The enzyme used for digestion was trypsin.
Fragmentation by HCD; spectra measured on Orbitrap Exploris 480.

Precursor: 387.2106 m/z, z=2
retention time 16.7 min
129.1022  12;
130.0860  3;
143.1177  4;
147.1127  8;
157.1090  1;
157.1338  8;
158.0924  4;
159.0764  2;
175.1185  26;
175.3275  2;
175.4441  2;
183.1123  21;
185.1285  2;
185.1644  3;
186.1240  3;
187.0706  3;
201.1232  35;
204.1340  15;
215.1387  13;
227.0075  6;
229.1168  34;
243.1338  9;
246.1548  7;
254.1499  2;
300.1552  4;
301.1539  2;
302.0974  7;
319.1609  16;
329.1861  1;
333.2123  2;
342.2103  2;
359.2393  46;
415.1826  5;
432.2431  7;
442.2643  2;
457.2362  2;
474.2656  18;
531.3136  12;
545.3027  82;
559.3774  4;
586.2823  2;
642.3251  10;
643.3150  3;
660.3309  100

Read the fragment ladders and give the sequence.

The precursor, m/z 387.2106 with charge state 2+, has neutral mass 772.407 Da.

The y ladder begins at 19.018 (water plus a proton) and is read from the C-terminus:
y1 175.1185: +156.1007 = R
y2 246.1548: +71.0363 = A
y3 359.2393: +113.0845 = L/I
y4 474.2656: +115.0263 = D
y5 545.3027: +71.0371 = A
y6 660.3309: +115.0282 = D
Final y -> MH+: 113.08 = L/I

Take a proton (1.007) as the start and read the b series from the N-terminus:
b2 229.1168: +228.1095 = a gap consistent with D + L/I, or E + V, or M + P
b3 300.1552: +71.0384 = A
b4 415.1826: +115.0274 = D
Gap from the last b ion to MH+ - H2O: 340.22 = an open gap

Match: LDADLAR, calculated mass 772.408 Da. The steps do not tell L from I, so the letters chosen there are not shown by the ladders.

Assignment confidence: 99%
Ions assigned:
* 157.1090 = y1-H2O
* 157.1338 = LA-CO internal
* 158.0924 = y1-NH3
* 159.0764 = DA-CO internal
* 175.1185 = y1
* 185.1285 = LA internal
* 187.0706 = DA internal
* 201.1232 = a2
* 229.1168 = b2
* 246.1548 = y2
* 300.1552 = b3
* 302.0974 = DAD internal
* 342.2103 = y3-NH3
* 359.2393 = y3
* 415.1826 = b4
* 457.2362 = y4-NH3
* 474.2656 = y4
* 545.3027 = y5
* 642.3251 = y6-H2O
* 660.3309 = y6